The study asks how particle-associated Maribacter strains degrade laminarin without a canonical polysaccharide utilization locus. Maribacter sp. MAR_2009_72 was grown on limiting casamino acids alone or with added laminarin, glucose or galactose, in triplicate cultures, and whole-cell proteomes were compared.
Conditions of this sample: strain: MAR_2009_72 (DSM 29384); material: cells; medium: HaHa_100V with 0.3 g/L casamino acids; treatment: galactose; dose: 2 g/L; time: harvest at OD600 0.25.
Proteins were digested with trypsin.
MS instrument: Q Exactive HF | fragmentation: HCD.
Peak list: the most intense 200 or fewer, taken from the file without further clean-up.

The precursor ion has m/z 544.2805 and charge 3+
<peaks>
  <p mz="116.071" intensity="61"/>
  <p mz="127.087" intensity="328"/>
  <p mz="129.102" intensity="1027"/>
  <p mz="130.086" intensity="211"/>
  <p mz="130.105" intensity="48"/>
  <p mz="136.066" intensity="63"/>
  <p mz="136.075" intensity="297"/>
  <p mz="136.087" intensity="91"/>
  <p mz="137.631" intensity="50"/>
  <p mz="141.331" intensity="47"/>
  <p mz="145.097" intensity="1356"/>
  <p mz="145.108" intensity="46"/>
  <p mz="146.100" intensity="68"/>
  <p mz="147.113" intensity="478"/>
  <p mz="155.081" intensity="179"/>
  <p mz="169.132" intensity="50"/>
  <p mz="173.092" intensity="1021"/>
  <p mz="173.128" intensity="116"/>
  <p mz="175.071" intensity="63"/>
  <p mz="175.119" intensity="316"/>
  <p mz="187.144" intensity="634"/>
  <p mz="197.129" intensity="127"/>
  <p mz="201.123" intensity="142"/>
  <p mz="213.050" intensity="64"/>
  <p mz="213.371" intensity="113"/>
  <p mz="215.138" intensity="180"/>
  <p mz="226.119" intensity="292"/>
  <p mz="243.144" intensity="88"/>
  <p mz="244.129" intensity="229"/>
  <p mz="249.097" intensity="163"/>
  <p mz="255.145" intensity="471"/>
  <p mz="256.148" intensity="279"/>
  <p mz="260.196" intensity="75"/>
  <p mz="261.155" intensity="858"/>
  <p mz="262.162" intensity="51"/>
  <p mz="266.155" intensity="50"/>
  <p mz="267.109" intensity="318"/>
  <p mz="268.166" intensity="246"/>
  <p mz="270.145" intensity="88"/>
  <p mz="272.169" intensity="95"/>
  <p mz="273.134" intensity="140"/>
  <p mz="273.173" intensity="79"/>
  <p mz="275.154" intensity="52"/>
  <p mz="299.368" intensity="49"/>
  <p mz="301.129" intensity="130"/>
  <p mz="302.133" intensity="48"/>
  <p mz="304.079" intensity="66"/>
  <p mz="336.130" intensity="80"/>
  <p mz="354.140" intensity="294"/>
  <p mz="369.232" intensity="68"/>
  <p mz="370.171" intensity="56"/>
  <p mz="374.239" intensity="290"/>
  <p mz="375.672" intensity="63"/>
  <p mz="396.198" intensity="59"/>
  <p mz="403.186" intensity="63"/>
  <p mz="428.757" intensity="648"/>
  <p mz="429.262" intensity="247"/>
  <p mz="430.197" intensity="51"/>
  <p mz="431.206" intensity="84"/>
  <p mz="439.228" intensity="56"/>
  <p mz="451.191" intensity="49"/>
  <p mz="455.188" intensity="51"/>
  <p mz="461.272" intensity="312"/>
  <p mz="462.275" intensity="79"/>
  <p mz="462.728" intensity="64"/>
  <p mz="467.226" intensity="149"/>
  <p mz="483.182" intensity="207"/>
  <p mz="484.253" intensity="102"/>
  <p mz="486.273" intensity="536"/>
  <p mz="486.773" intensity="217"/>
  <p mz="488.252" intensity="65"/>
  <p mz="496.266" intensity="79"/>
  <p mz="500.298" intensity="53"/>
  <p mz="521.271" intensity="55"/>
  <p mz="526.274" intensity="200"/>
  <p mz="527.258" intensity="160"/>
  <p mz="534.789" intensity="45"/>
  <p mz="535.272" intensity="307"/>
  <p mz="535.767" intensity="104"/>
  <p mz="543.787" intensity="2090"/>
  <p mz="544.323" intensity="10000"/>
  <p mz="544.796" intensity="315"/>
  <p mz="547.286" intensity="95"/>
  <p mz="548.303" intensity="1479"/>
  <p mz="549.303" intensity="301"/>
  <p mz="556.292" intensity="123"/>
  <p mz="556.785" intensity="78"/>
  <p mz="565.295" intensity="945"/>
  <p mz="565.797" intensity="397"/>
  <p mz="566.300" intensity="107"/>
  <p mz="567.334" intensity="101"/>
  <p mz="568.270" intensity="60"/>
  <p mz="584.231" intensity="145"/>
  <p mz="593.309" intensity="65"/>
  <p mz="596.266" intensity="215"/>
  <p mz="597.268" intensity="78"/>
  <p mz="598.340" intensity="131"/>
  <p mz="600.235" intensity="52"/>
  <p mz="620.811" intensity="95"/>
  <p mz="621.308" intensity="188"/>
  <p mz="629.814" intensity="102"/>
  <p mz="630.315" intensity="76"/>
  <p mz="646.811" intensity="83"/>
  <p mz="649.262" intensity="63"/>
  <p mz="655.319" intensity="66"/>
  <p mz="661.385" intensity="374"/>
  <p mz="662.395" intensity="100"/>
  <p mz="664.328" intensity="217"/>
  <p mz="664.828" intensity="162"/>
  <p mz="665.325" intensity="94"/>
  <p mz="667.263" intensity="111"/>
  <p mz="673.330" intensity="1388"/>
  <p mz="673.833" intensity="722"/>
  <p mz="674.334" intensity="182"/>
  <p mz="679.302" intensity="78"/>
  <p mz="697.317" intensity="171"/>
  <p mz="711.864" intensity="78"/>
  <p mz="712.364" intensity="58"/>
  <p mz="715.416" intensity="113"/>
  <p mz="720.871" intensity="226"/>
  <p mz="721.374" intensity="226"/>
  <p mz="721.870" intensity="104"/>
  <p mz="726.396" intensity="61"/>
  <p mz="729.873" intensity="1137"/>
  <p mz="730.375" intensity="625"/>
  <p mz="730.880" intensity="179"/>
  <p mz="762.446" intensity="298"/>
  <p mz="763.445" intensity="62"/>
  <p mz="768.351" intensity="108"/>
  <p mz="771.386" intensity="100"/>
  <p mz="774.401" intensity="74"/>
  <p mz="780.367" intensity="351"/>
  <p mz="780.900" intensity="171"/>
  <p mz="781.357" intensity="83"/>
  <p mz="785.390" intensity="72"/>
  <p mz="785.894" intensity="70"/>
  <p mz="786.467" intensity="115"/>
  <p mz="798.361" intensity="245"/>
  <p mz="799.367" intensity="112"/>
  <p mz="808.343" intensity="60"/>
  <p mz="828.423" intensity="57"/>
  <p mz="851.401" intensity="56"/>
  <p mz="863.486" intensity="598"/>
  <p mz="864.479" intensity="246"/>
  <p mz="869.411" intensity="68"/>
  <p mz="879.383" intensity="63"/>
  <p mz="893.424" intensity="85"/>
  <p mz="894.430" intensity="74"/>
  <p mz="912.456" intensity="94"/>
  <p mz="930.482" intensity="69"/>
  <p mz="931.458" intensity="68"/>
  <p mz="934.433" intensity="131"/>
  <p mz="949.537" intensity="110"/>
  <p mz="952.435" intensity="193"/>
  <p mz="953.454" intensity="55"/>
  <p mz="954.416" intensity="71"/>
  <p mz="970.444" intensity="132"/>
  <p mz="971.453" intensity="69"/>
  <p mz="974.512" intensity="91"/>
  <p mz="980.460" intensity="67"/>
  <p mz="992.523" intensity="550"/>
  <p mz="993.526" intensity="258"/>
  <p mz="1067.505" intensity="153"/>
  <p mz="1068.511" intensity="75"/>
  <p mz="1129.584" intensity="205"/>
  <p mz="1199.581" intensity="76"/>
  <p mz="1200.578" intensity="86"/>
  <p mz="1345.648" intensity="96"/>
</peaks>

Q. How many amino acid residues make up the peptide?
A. Residues: 15.

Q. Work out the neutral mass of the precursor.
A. Mass (neutral) 1629.820 Da, computed as (m/z − 1.00728) × 3.

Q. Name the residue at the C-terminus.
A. K = lysine.

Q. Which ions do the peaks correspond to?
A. y1 +K 147.113; y2 +N 261.155; y3 +L 374.239; y4 +S 461.272; y5 +S 548.303; y6 +I 661.385; y8 +TT 863.486; y9 +E 992.523; y10 +H 1129.584; y10(2+) 565.295; y11(2+) +E 629.814; y12 +S 1345.648; y12(2+) 673.330; y13(2+) +I 729.873; b2 +AT 173.092; b7 768.351; b9 +TT 970.444; y1-18 129.102; y1-17 130.086; y2-18 243.144; y2-17 244.129; y9-18 974.512; y9-17(2+) 488.252; y10-18(2+) 556.292; y10-17(2+) 556.785; y11-18(2+) 620.811; y12-18(2+) 664.328; y13-18(2+) 720.871; y14-18(2+) 771.386; b2-18 155.081; b3-18 268.166; b7-18(2+) 375.672; b9-18 952.435; a2 145.097; internal-IS-28 173.128; internal-SS 175.071; internal-TI-28 187.144; internal-TI-18 197.129; internal-IS 201.123; internal-TI 215.138; internal-EH-18 249.097; internal-EH 267.109; internal-SEH-18 336.130; internal-SEH 354.140; internal-ISEH 467.226; internal-SEHE 483.182; y1-18 M+1 130.105; a2 M+1 146.100; y4 M+1 462.275; y5 M+1 549.303; y10(2+) M+1 565.797; y10(2+) M+2 566.300; y11(2+) M+1 630.315; y6 M+1 662.395; y12-18(2+) M+1 664.828; y12-18(2+) M+2 665.325; y12(2+) M+1 673.833; y12(2+) M+2 674.334; y13-18(2+) M+1 721.374; y13-18(2+) M+2 721.870; y13(2+) M+1 730.375; y13(2+) M+2 730.880; b9 M+1 971.453; y9 M+1 993.526

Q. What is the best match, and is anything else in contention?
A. ATISEHETTISSLNK
Reliability: 99%

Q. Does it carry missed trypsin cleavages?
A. None.